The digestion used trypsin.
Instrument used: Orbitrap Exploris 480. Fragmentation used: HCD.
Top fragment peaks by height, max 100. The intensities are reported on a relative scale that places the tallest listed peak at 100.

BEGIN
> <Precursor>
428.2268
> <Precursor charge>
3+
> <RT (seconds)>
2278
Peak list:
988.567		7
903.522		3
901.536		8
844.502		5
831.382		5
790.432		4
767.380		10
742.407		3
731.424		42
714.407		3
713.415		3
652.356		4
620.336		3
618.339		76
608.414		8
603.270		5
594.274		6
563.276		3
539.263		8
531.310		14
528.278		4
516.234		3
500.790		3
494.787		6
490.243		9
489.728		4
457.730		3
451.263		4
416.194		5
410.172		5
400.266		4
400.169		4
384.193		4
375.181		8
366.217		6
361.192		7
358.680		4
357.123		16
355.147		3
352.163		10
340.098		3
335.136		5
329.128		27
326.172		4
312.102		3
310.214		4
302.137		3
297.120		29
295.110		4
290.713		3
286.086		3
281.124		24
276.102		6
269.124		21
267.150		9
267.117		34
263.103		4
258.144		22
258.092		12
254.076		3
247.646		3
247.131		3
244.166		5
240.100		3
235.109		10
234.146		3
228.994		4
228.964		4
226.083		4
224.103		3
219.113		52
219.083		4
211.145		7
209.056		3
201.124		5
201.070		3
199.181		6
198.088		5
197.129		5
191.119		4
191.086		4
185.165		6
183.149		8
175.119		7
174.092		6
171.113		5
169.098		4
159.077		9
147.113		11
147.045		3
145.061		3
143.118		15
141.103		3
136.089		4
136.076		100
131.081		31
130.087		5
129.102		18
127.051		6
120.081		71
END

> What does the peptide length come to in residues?
11 residues in total.

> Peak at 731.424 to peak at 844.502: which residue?
Taking the difference yields 113.078, in agreement with leucine or isoleucine (L/I), residue mass 113.084.

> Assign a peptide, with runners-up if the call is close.
YMSGLISMKPR
Confidence in the match: high

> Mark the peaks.
y1 +R = 175.12, y3 +KP = 400.27, y4 +M = 531.31, y5 +S = 618.34, y6 +I = 731.42, y6++ = 366.22, y7 +L = 844.50, y8 +G = 901.54, y8++ = 451.26, y9 +S = 988.57, y9++ = 494.79, b2 +YM = 295.11, y6-H2O = 713.42, y6-NH3 = 714.41, a2 = 267.12, internal MSG-H2O = 258.09, internal SGL = 258.14, internal MSG = 276.10, immonium Y = 136.08

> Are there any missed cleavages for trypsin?
No missed cleavages.